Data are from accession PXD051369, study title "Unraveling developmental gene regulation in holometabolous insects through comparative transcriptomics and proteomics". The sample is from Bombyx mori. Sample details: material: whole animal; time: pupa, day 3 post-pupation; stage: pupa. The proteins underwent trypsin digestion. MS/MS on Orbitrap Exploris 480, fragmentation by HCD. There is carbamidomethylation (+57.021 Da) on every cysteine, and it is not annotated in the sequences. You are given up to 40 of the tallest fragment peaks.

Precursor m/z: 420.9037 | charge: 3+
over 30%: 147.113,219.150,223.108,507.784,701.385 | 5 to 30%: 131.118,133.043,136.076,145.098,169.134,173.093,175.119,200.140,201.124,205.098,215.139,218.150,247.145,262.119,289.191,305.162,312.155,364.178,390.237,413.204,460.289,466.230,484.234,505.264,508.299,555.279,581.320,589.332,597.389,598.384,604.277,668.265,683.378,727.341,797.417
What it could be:
* VFGGAKPVDTAAK - secure, 99%
Chemical formula: C57H93N15O17
Bond coverage: 8 of 12
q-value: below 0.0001
From protein: Eukaryotic initiation factor 4B protein (778479, Q0N2S3)
Taxon: Bombyx mori
Observed mass: 1259.689 Da
Peak annotations: 701.385 y7+, 219.150 a2+, 147.113 y1+, 507.784 y11++, 200.140 y2-H2O+, 218.150 y2+, 145.098 y3++, 581.320 y12++, 390.237 y4+, 312.155 int(PVD), 262.119 int(FGG), 505.264 y5+, 555.279 int(PVDTAA), 173.093 int(TA), 201.124 y2-NH3+, 247.145 b2+, 413.204 int(PVDT), 683.378 y7-H2O+, 205.098 int(FG), 289.191 y3+